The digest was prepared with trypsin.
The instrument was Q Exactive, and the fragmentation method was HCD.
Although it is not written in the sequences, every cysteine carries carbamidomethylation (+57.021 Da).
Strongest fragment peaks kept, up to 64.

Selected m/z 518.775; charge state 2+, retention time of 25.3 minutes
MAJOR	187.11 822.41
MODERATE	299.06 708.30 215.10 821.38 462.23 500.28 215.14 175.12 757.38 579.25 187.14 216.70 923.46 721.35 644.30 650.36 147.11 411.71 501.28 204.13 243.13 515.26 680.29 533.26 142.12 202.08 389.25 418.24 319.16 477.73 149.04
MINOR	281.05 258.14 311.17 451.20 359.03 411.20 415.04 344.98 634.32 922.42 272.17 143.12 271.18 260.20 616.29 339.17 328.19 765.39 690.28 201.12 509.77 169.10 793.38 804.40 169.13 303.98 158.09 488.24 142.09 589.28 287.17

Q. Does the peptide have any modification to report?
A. No reportable modification.

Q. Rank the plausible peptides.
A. LTGDAFREK
Match confidence: 99%
Not ruled out: none close

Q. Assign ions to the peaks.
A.
y(1) 147.11
a(2) 187.14
b(2) 215.14
y(2)-H2O 258.14
y(7)++ 411.71
y(8)++ 462.23
parent-H2O++ 509.77
y(5) 650.36
y(6) 765.39
y(7)-H2O 804.40
y(7) 822.41
y(8) 923.46
Looks chimeric with: DVLEQM(ox)ER, charge 2, m/z 518.24; its peaks: y(1) 175.12, b(2) 215.10, b(3) 328.19, y(3) 451.20, y(5) 708.30, y(6) 821.38